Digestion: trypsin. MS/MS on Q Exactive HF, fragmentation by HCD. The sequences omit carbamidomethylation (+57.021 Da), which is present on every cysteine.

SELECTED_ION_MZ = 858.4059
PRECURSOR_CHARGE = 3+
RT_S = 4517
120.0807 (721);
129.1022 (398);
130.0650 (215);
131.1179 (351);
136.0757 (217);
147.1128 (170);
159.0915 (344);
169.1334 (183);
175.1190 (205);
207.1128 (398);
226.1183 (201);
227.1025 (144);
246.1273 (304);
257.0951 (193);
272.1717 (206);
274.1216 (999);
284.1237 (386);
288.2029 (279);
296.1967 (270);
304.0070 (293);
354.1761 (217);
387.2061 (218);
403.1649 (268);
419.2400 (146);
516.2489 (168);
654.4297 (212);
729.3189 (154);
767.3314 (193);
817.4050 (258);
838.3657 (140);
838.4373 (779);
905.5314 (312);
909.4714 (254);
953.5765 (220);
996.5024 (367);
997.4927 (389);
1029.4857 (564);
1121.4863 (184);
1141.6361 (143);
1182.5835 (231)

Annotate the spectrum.
* 175.12 = y1
* 272.17 = y2
* 419.24 = y3
* 838.44 = y7
* 909.47 = y8
* 996.50 = y9
* 1182.58 = y10
* 1029.49 = y17²⁺
* 274.12 = b2
* 387.21 = b3
* 516.25 = b4
* 997.49 = y17-CH4SO²⁺
* 246.13 = a2
* 226.12 = internal PQ
* 227.10 = internal EP
* 354.18 = internal PQQ
* 403.16 = internal CLE
* 729.32 = internal PQQLM(+15.99)D
* 120.08 = imm. F
* 159.09 = imm. W

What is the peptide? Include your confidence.
LCLEPQQLM(+15.99)DFWSAPQGHFPR
Est. probability: 99%
Close rivals: n/a

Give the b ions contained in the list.
b2, b3 and b4.

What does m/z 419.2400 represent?
The identity of the m/z 419.2400 peak is y3: the last 3 residues (FPR), charge 1+.